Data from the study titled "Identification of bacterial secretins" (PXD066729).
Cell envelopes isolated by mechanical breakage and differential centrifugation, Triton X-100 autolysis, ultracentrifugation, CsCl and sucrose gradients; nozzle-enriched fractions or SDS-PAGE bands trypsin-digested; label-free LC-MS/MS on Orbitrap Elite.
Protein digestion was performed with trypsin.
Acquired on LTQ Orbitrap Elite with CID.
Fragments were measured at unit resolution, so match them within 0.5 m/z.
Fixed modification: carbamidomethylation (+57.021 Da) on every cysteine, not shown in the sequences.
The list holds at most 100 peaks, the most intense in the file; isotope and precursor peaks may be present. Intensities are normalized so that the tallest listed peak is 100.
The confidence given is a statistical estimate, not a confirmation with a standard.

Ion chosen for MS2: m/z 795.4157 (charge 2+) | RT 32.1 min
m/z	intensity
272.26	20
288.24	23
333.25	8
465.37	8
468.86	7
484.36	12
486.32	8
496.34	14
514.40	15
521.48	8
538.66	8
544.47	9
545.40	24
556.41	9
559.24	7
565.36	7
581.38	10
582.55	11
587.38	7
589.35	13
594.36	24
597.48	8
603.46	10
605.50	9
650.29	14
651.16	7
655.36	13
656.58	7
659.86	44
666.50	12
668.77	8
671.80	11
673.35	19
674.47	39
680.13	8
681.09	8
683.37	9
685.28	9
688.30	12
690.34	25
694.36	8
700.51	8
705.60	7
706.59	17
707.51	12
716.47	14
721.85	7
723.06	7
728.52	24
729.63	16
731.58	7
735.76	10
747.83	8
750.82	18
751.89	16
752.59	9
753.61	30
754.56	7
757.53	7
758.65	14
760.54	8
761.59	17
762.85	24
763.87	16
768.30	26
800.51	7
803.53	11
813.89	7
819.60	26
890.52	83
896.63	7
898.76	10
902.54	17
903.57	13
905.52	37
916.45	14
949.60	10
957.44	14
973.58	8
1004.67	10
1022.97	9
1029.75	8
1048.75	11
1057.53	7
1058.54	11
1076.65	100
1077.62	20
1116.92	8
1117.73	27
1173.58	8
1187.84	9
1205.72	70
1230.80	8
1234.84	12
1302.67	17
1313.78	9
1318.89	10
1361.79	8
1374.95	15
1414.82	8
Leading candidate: TGLIEWTDEKQ[Deamidated]IR
Probability: 0.99
Elemental formula: C70H112N18O24
Theoretical neutral mass: 1588.8097 Da
Share of listed intensity explained: 36%
Precursor neutral mass: 1588.817 Da
What each peak is: 288.24 = y2 | 545.40 = y4 | 674.47 = y5 | 890.52 = y7 | 1076.65 = y8 | 1205.72 = y9 | 603.46 = y9^2+ | 659.86 = y10^2+ | 716.47 = y11^2+ | 272.26 = b3 | 514.40 = b5 | 700.51 = b6 | 916.45 = b8 | 1173.58 = b10 | 587.38 = b10^2+ | 1302.67 = b11 | 1414.82 = y11-17 | 496.34 = b5-18 | 486.32 = a5 | 1077.62 = y8 iso1